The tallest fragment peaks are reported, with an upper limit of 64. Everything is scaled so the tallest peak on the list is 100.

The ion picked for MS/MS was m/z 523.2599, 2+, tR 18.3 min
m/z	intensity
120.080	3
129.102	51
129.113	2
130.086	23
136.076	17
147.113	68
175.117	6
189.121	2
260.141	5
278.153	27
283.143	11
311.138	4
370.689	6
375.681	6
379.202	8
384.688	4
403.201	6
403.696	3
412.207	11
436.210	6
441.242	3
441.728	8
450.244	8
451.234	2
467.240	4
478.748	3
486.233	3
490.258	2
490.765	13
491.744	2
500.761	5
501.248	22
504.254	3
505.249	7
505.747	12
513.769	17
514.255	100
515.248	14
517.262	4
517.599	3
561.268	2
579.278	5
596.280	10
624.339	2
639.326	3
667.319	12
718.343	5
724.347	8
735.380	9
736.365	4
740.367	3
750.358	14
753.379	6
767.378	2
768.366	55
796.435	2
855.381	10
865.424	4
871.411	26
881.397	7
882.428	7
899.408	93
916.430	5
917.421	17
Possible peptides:
#1 YFREATMK (confidence 0.99)
Modifications: none; Chemical formula: C47H72N12O13S; Theoretical neutral mass: 1044.5063 Da; Error: -1.0 ppm; Matched intensity: 72%
Peak labels: {"imm. F": 120.08, "y1-H2O": 129.10, "imm. R": 129.11, "y1-NH3": 130.09, "imm. Y": 136.08, "y1": 147.11, "y2-H2O": 260.14, "y2": 278.15, "a2": 283.14, "b2": 311.14, "b6-H2O^2": 375.68, "y3": 379.20, "b6^2": 384.69, "y7^2": 441.73, "b3": 467.24, "internal FREA": 504.25, "precursor-H2O^2": 514.26, "y5-H2O": 561.27, "y5": 579.28, "b4": 596.28, "a5": 639.33, "b5": 667.32, "y6": 735.38, "a6": 740.37, "b6-H2O": 750.36, "b6": 768.37, "y7-NH3": 865.42, "a7": 871.41, "b7-H2O": 881.40, "b7": 899.41}

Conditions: Conditions of this sample: run type: standard. These are HCD spectra. No biological sample was used; the peptides were synthesised.